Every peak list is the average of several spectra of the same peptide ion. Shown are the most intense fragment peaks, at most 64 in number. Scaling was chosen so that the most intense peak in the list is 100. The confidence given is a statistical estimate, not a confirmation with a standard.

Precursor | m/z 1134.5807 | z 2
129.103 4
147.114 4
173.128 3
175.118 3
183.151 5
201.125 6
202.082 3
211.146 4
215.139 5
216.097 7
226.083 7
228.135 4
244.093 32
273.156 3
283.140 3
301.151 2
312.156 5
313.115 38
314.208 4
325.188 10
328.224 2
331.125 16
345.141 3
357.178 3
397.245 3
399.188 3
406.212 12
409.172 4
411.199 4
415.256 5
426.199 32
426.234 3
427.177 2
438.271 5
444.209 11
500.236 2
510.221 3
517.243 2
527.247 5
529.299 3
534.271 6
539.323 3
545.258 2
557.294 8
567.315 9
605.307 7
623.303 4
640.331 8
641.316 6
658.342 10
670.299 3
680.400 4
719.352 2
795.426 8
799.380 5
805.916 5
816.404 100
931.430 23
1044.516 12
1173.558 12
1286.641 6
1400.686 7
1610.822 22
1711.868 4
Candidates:
#1 NESLLTPLNLEIDPNAQC[Carbamidomethyl]VK: near certain
PTMs: carbamidomethylation on C18
Formula: C97H162N26O34S
Monoisotopic mass: 2267.1467 Da
Share of listed intensity explained: 89%
Bonds covered: 16 of 19
What each peak is:
- 129.103: y1-H2O
- 147.114: y1
- 173.128: internal SL-CO
- 183.151: internal PL-CO
- 201.125: internal SL
- 211.146: internal PL
- 215.139: internal LT
- 216.097: a2
- 226.083: b2-H2O
- 228.135: internal LN
- 244.093: b2
- 283.140: internal PNA
- 313.115: b3-H2O
- 314.208: internal SLL
- 325.188: internal PLN
- 328.224: internal LLT
- 331.125: b3
- 357.178: internal NLE
- 406.212: y3
- 411.199: internal PNAQ
- 415.256: internal SLLT
- 426.199: b4-H2O
- 426.234: internal TPLN
- 438.271: internal PLNL
- 444.209: b4
- 517.243: y4-NH3
- 529.299: a5
- 534.271: y4
- 557.294: b5
- 567.315: internal PLNLE
- 605.307: y5
- 640.331: b6-H2O
- 641.316: b6-NH3
- 658.342: b6
- 670.299: internal PNAQC[Carbamidomethyl]V
- 680.400: internal PLNLEI
- 719.352: y6
- 799.380: y7-NH3
- 805.916: y14^2
- 816.404: y7
- 931.430: y8
- 1044.516: y9
- 1173.558: y10
- 1286.641: y11
- 1400.686: y12
- 1610.822: y14
- 1711.868: y15

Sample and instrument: Species: Homo sapiens. Acquired with HCD fragmentation.